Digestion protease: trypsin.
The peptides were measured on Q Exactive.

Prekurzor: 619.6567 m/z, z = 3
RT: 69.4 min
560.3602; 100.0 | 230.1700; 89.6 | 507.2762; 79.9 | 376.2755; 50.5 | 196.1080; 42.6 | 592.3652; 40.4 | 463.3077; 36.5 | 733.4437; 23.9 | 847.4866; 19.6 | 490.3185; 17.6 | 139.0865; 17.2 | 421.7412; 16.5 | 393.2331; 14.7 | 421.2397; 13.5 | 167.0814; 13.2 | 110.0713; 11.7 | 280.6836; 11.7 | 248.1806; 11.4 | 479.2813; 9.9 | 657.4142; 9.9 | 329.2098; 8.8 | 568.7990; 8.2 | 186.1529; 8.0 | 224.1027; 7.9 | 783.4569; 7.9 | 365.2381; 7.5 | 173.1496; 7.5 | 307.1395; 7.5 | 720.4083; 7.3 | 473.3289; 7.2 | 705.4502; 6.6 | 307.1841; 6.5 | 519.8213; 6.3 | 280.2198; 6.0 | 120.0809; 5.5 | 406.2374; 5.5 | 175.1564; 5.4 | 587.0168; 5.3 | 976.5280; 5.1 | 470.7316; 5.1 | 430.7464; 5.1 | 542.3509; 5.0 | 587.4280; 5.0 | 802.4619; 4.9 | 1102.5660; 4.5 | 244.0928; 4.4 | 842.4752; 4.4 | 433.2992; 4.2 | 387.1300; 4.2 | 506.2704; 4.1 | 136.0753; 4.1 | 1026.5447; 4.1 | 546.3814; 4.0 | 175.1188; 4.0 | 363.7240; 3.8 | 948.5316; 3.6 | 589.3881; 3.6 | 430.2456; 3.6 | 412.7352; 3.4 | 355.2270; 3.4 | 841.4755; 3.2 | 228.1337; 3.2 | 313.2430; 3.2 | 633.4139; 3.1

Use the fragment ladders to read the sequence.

The precursor appears at m/z 619.6567 with charge 3+; its neutral mass is 1855.948 Da.

y series, C-terminal end first, starting from the mass of water plus a proton (19.018):
y1 376.2755: +357.2577 = K(+229.16)
y2 463.3077: +87.0322 = S
y3 560.3602: +97.0525 = P
y4 657.4142: +97.0540 = P
Step from the final y ion to the whole peptide (MH+): 1199.54 = an unread stretch

Reading the b ions from the N-terminus, with a proton (1.007) as the start:
b1 393.2331: +392.2258 = Y with the terminal +229.16
b2 507.2762: +114.0431 = N
b4 733.4437: +226.1675 = perhaps L/I + L/I
b5 847.4866: +114.0429 = N
b6 976.5280: +129.0414 = E

Joining the ladders at b 976.5280 and y 657.4142: 224.02 = an unread stretch

So far the sequence reads (tmt)-YN[226.1675 Da]NE[224.02 Da]PPSK(tmt), with masses in place of the unread parts.

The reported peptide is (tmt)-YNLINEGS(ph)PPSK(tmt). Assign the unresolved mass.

226.1675: LI, 226.168 by calculation
224.02: GS(ph), 224.020 by calculation
The peptide's calculated mass is 1855.949 Da.

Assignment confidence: near certain, 99%
Marked peaks: 560.3602 [y3+] | 230.1700 [tag ion] | 507.2762 [b2+] | 376.2755 [y1+] | 592.3652 [a3+] | 463.3077 [y2+] | 733.4437 [b4+] | 847.4866 [b5+] | 393.2331 [b1+] | 280.6836 [y3++] | 479.2813 [a2+] | 657.4142 [y4+] | 329.2098 [y4++] | 783.4569 [y6-H3PO4+] | 365.2381 [a1+] | 705.4502 [a4+] | 976.5280 [b6+] | 542.3509 [y3-H2O+] | 1102.5660 [b8-H3PO4+] | 244.0928 [internal NE] | 136.0753 [Y immonium] | 1026.5447 [y8-H3PO4+] | 363.7240 [y5-H3PO4++] | 948.5316 [a6+] | 228.1337 [internal NL]